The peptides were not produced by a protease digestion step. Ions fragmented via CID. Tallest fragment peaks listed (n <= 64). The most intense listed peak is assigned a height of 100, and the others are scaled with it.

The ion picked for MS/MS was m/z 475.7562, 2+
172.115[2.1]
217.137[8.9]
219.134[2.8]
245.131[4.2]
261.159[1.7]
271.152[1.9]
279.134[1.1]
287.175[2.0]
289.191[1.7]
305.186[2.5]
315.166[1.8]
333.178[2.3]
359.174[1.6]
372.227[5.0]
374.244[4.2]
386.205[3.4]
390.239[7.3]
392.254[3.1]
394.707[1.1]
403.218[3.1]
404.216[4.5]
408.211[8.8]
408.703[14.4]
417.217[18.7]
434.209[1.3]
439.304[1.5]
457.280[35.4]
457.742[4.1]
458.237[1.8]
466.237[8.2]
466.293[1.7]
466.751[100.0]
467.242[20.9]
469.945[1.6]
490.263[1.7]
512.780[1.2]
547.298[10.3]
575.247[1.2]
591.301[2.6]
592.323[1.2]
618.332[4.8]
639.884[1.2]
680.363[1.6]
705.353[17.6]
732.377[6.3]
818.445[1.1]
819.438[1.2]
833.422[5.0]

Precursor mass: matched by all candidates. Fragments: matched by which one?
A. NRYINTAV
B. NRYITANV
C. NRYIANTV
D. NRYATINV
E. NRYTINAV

Choice C (NRYIANTV).

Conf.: very strong, 99%
Fragment ions:
y2: 219.134
b2: 271.152
y3-H2O: 315.166
y3: 333.178
y4-H2O: 386.205
y4: 404.216
b7-H2O^2+: 408.211
b7-NH3^2+: 408.703
b7^2+: 417.217
b3: 434.209
precursor-H2O^2+: 466.751
precursor-NH3^2+: 467.242
b4: 547.298
b5: 618.332
y6: 680.363
b6: 732.377
y7-H2O: 818.445
y7-NH3: 819.438
b7: 833.422